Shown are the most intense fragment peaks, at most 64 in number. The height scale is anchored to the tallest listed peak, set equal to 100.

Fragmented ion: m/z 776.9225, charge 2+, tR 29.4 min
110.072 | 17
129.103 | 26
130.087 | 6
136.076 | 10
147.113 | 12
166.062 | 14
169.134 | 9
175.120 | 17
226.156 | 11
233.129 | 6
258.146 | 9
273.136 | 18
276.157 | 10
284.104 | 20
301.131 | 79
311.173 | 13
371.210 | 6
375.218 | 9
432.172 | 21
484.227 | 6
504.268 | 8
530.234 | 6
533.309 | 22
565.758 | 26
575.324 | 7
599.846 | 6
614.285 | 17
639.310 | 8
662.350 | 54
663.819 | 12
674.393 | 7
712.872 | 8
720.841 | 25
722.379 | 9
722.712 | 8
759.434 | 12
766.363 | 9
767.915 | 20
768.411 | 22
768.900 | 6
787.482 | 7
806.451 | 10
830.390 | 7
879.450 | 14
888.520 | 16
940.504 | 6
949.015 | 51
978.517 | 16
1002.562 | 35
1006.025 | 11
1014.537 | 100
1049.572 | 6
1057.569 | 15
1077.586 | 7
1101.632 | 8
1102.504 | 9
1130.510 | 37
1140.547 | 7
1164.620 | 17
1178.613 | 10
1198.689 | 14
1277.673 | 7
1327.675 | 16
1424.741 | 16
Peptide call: KPYSVVLFDEVEK - almost certain, 99%
Modifications: none
Precursor mass error: +7.7 ppm
Intensity explained: 27%
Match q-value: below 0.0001
Observed mass: 1551.830 Da
Stretches of unproven order: F8-D9
Fragment assignments: y1-H2O at 129.103; y1-NH3 at 130.087; Y immonium at 136.076; y1 at 147.113; b2 at 226.156; y2-H2O at 258.146; y2 at 276.157; b3-H2O at 371.210; y4 at 504.268; b5 at 575.324; b6 at 674.393; y12 2+ at 712.872; y6 at 766.363; prec-H2O 2+ at 767.915; prec-NH3 2+ at 768.411; b7 at 787.482; y7 at 879.450; y8 at 978.517; b9 at 1049.572; y9 at 1077.586; y10 at 1164.620; b10 at 1178.613; b11 at 1277.673; y11 at 1327.675; y12 at 1424.741
Probably co-isolated: YHMGIDRDAAPVNLIESSAIR, 3+, precursor 776.73. Ions: y1 at 175.120; b2 at 301.131; b3 at 432.172; y5 at 533.309; y6 at 662.350; y8 at 888.520; y9 at 1002.562; y10 at 1101.632; b10 at 1130.510; y11 at 1198.689

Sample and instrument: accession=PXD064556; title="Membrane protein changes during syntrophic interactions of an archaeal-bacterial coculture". Species in the dataset: Nitratidesulfovibrio vulgaris str. Hildenborough and Methanococcus maripaludis S2. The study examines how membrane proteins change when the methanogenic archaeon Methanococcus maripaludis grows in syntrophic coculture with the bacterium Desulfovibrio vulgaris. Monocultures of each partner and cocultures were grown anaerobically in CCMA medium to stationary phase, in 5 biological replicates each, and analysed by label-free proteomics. Sample details: material: whole cells; medium: CCMA medium, anaerobic, 37 °C; time: stationary phase. The digestion used trypsin. The fragmentation method was HCD, and the measurements were made on Orbitrap Exploris 480.